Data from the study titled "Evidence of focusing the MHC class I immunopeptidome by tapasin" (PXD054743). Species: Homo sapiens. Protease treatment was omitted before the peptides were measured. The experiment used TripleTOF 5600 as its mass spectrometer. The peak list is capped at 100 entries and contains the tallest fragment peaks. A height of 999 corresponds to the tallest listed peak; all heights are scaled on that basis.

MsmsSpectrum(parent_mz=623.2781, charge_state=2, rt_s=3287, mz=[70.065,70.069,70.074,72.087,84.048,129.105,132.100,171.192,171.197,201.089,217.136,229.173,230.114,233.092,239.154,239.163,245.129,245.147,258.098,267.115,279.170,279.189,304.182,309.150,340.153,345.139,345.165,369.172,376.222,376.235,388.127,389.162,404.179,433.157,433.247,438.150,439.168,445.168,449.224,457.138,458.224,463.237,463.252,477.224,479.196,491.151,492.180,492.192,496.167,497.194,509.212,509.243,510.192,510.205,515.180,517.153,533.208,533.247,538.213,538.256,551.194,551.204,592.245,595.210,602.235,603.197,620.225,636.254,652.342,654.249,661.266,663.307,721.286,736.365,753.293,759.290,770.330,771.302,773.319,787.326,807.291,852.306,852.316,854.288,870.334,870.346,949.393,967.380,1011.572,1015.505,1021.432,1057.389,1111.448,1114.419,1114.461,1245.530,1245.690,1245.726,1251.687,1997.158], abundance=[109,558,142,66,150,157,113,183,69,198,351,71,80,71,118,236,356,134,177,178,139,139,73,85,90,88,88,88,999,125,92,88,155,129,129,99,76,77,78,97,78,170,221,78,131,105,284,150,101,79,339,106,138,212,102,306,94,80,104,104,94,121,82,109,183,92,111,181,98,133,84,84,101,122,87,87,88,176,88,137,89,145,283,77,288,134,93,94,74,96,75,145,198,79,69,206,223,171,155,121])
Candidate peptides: {"SEQM[+15.9949]QYSPFL": "almost certain"}
Intensity explained: 26% | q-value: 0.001 | From protein: Serine/threonine-protein kinase SIK2 (SIK2, Q9H0K1) | Residues: 782-791 | Protein's organism: Homo sapiens | Order not shown by the fragments: S1-Q3
Marked peaks: 132.100: y1+; 279.170: y2+; 376.222: y3+; 463.252: y4+; 345.139: b3+; 492.180: b4+; 620.225: b5+; 870.334: b7+; 967.380: b8+; 1114.461: b9+; 736.365: y6-H2O+; 602.235: b5-H2O+; 603.197: b5-NH3+; 852.316: b7-H2O+; 949.393: b8-H2O+; 592.245: a5+; 1245.530: prec+; 439.168: M[+15.9949]QY internal; 533.208: EQM[+15.9949]Q internal; 70.065: immonium P